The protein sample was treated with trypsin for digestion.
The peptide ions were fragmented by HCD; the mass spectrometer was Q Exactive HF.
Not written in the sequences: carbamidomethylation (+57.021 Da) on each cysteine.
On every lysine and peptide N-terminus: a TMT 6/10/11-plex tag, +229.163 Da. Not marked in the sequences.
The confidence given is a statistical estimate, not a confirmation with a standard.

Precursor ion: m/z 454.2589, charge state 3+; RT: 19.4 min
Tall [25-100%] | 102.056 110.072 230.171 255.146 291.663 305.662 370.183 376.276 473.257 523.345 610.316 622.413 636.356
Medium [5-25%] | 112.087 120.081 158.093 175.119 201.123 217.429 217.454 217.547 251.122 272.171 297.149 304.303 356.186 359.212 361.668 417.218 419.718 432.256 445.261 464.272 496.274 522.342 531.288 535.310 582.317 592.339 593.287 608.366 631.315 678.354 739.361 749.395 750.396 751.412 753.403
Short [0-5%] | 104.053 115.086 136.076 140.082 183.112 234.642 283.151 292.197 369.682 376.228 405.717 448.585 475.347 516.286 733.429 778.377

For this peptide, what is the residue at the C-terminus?
Lysine (K).

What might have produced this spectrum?
ENHEVFK (secure, 99%)

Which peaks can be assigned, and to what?
y1 376.28
y2 523.35
y3 622.41
y4++ 376.23
b1 359.21
b2 473.26
b3 610.32
b3++ 305.66
b4 739.36
b4++ 370.18
b5++ 419.72
b3-NH3 593.29
b3-NH3++ 297.15
b4-NH3++ 361.67
a2 445.26
a3 582.32
precursor-NH3+++ 448.59
E immonium 102.06
H immonium 110.07
F immonium 120.08
whole tag 230.17